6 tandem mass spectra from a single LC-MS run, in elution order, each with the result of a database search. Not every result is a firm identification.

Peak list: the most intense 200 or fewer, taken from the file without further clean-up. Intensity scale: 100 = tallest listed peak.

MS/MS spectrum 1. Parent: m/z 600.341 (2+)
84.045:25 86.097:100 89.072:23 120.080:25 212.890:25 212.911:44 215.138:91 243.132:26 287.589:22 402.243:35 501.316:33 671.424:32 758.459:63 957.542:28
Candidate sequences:
1. ELAQSGLVAVGR (confidence 90%)
Modified residues: none; Chemical formula: C51H90N16O17; Matched intensity: 76%
Peak assignments: 84.045 (imm E-H2O), 86.097 (imm L/I), 215.138 (a2), 243.132 (b2), 402.243 (y4), 501.316 (y5), 671.424 (y7), 758.459 (y8), 957.542 (y10)

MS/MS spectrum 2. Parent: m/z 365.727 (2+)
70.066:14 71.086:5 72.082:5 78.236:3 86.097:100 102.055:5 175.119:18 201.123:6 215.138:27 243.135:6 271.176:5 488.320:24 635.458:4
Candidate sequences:
1. TLALANK (confidence 55%)
Peak assignments: 86.097 (imm L/I), 215.138 (b2)

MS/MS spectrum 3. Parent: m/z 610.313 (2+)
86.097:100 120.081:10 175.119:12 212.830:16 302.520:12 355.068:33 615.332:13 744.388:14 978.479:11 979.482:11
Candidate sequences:
1. GALSFEGVHFR (confidence 90%)
Modified residues: none; Chemical formula: C56H82N16O15; Matched intensity: 74%
Peak assignments: 86.097 (imm L/I), 120.081 (imm F), 175.119 (y1), 615.332 (y5), 744.388 (y6), 978.479 (y8), 979.482 (y8 iso1)

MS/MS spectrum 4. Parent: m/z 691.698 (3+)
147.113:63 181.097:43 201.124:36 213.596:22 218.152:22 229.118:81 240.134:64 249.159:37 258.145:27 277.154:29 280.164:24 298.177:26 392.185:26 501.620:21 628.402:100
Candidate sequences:
1. LDYLVEKEYYEPTVLAK (confidence 90%)
Modified residues: none; Chemical formula: C98H149N19O30; Matched intensity: 86%
Peak assignments: 147.113 (y1), 201.124 (a2), 218.152 (y2), 229.118 (b2), 240.134 (int EK-H2O), 249.159 (int YL-CO), 258.145 (int EK), 277.154 (int YL), 280.164 (int PTV-H2O), 298.177 (int PTV), 392.185 (b3), 628.402 (y6)

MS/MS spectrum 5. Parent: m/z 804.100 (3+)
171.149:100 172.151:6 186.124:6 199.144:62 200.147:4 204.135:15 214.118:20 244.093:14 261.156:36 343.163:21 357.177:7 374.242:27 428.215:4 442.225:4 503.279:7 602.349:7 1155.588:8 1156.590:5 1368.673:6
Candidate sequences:
1. VVVNELAGTTRDPVDEIVELGGK (confidence 90%)
Modified residues: none; Chemical formula: C104H176N28O37; Matched intensity: 94%
Peak assignments: 171.149 (a2), 172.151 (a2 iso1), 186.124 (y2-H2O), 199.144 (b2), 200.147 (b2 iso1), 204.135 (y2), 214.118 (int VN), 244.093 (int NE), 261.156 (y3), 343.163 (int VNE), 357.177 (int NEL), 374.242 (y4), 428.215 (int NELA), 503.279 (y5), 602.349 (y6)

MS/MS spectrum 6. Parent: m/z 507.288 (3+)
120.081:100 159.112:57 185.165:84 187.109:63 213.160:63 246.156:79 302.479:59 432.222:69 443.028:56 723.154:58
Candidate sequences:
1. VLSVVALGTTFGEAR (confidence 60%)
Peak assignments: 120.081 (imm F), 159.112 (int SV-CO), 185.165 (a2), 187.109 (int SV), 213.160 (b2), 246.156 (y2), 432.222 (y4)

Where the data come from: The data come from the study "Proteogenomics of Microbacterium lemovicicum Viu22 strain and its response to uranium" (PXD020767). Origin (species): Microbacterium sp. LEw-1055. Proteins separated by SDS-PAGE, bands sliced and digested with trypsin; peptides analysed by nanoLC-MS/MS on a Q Exactive HF with a 180-min gradient. Sample details: strain: Viu22. The proteins were cleaved with trypsin. The peptides were measured on Q Exactive HF.